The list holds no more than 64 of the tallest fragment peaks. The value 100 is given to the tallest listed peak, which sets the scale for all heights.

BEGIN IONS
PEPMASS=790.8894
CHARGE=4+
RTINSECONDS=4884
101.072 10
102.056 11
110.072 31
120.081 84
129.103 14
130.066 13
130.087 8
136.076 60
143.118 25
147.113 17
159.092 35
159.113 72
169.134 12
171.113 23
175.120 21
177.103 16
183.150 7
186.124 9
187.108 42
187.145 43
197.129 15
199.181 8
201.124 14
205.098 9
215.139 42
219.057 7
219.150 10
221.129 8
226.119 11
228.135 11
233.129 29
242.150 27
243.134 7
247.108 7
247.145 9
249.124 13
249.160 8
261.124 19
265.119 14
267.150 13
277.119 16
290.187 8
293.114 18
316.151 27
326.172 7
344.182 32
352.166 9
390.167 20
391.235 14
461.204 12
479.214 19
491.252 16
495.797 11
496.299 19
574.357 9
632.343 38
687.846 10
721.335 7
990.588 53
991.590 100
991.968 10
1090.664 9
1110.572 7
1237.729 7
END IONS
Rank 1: SVEYIPYEAGTYSLNVTYGGHQVPGSPFK 0.90
Modifications: none; Matched intensity: 38%; Protein match: Filamin-A (FLNA, P21333); Precursor neutral mass: 3159.528 Da; Peptide ends: one end was not made by the enzyme; Residues the ladder does not order: S1-V2, I5-V16, T17-Y18, G19-V23, P24-S26, P27-F28
What each peak is:
101.072: imm(Q)
102.056: imm(E)
110.072: imm(H)
120.081: imm(F)
129.103: y1-H2O
130.087: y1-NH3
136.076: imm(Y)
147.113: y1
159.113: a2
187.108: b2
316.151: b3
390.167: internal PYE
391.235: y3
461.204: b4-H2O
479.214: b4
632.343: y6
687.846: y13++
1110.572: y11

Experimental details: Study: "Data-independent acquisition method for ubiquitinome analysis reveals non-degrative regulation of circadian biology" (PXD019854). Sample from Homo sapiens. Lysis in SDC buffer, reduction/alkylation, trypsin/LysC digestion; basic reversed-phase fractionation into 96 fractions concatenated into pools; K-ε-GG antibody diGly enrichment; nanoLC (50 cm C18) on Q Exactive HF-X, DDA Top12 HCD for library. Experimental condition: strain: U2OS; material: cells; treatment: MG132 (proteasome inhibitor); dose: 10 µM; time: 4 h; medium: DMEM with 10% fetal bovine serum; extract: diGly (K-ε-GG) antibody enrichment; fraction: pool P1. The peptides result from digestion with trypsin. Fragmentation technique: HCD.